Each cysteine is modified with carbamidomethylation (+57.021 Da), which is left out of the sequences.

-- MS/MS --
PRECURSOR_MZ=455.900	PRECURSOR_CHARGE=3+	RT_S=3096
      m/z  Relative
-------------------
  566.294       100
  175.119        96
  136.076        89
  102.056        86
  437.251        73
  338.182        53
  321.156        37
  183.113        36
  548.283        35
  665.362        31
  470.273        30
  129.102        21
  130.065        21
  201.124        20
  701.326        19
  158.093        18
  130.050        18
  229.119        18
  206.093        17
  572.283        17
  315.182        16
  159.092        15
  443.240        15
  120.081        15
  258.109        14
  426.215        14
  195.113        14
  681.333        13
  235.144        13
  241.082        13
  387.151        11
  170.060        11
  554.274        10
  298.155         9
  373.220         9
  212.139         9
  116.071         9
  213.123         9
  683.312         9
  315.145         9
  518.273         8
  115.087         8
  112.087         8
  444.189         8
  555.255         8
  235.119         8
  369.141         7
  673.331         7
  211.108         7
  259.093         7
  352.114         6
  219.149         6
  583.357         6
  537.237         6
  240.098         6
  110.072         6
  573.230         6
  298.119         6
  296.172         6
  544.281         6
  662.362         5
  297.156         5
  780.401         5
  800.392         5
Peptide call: KWQEEVEVYR (0.99)
Modifications: none; Formula: C62H92N16O19; Theoretical neutral mass: 1364.6725 Da; Bonds covered: 8 of 9; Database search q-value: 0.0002; Protein: Apolipoprotein A-I (APOA1, A0A9L0RR06); Location: 130-139; Taxon: Equus caballus; Precursor neutral mass: 1364.678 Da; Residues the ladder does not order: K1-W2
Ions assigned: imm. E (102.056), imm. R-NH3 (112.087), imm. Y (136.076), b2++ (158.093), imm. W (159.092), y1 (175.119), internal-EV-CO (201.124), internal-EV-H2O (211.108), internal-EV (229.119), internal-QE-H2O (240.098), internal-EE-H2O (241.082), internal-QE (258.109), internal-EE (259.093), b2-NH3 (298.155), internal-WQ (315.145), b2 (315.182), y2-NH3 (321.156), y2 (338.182), internal-QEE-H2O (369.141), internal-QEE (387.151), b3-NH3 (426.215), y3 (437.251), b3 (443.240), internal-WQE (444.189), y4-H2O (548.283), b4-H2O (554.274), b4-NH3 (555.255), y4 (566.294), b4 (572.283), internal-WQEE (573.230), y5 (665.362), a5 (673.331), b5-H2O (683.312), b5 (701.326), b6 (800.392)

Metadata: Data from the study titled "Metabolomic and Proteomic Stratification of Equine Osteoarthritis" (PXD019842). The biological source of the sample is Equus caballus. The sample: material: synovial fluid; extract: ProteoMiner depleted. Protease for the digest: trypsin. Data were collected on Q Exactive.